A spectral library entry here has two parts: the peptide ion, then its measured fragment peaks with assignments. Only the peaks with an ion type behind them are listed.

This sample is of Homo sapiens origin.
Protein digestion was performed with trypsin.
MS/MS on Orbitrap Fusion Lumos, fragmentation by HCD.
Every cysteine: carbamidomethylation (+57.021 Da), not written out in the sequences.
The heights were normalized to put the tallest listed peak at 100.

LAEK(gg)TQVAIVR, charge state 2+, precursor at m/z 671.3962
175.118; I=15 [y1]
274.186; I=20 [y2]
458.311; I=19 [y4]
557.382; I=21 [y5]
570.331; I=45 [y9-H2O++]
614.865; I=34 [y10++]
685.426; I=29 [y6]
786.483; I=100 [y7]
1028.635; I=24 [y8]
1157.651; I=27 [y9]
Confidence: 0.99

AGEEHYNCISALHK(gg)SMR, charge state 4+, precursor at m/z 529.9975
175.119; I=13 [y1]
386.699; I=74 [y5++]
443.236; I=26 [y6++]
478.763; I=20 [y7++]
522.275; I=100 [y8++]
577.612; I=36 [y13+++]
578.817; I=20 [y9++]
635.331; I=42 [y4]
663.645; I=17 [y15+++]
682.651; I=90 [y16+++]
772.384; I=37 [y5]
885.475; I=18 [y6]
961.342; I=23 [b8]
1043.533; I=37 [y8]
Confidence: 0.99